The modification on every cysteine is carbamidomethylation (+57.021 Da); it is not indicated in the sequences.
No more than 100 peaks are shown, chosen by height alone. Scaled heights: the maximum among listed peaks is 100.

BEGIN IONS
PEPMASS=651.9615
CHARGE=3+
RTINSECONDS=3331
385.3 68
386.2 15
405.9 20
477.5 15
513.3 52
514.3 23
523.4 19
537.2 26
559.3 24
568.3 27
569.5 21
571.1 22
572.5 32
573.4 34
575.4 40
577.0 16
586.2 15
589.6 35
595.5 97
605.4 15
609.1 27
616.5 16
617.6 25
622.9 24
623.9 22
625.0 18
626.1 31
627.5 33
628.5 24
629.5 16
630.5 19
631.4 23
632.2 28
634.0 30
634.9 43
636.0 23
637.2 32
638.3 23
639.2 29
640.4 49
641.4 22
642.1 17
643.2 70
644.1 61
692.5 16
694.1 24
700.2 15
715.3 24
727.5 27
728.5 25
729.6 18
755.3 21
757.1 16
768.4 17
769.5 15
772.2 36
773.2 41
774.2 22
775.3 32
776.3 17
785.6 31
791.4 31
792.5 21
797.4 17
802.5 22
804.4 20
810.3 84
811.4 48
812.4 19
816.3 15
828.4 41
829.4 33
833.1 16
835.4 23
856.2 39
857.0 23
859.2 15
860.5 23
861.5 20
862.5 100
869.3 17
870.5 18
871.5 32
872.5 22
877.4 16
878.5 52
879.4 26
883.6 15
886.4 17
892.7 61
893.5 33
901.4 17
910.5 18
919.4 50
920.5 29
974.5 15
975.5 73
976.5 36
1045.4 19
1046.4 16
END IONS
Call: GIDVDAENCAVCIENFK
Match confidence: 0.90
Other candidates: nothing close
Chemical formula: C81H128N22O30S2
Calculated monoisotopic mass: 1952.8608 Da
Error: +0.9 ppm
Bond coverage: 8 of 16
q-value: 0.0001
Source protein: E3 ubiquitin-protein ligase RNF149 (Rnf149, Q3U2C5)
Residues: 257-273
Protein's organism: Mus musculus
Measured neutral mass: 1952.863 Da
Order not fixed by the main ion series: G1-I2, D3-V4, D5-A6, N8-C9, C12-I13, E14-K17
Fragment assignments: 537.2 y4, 810.3 y6, 692.5 y11++, 785.6 y13++, 892.7 y15++, 385.3 b4, 700.2 b7, 974.5 b9, 1045.4 b10, 523.4 b10++, 386.2 b4 13C, 811.4 y6 13C, 1046.4 b10 13C

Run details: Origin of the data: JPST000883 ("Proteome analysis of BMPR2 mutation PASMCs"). The sample under study is from Mus musculus. Sample details: material: pulmonary artery smooth muscle cells; genotype: BMPR2 mutant, PERK conditional knockout; treatment: hypoxia. Proteolytic enzyme: trypsin. The measurements were made on Orbitrap Fusion ETD. Fragments were measured at unit resolution, so match them within 0.5 m/z.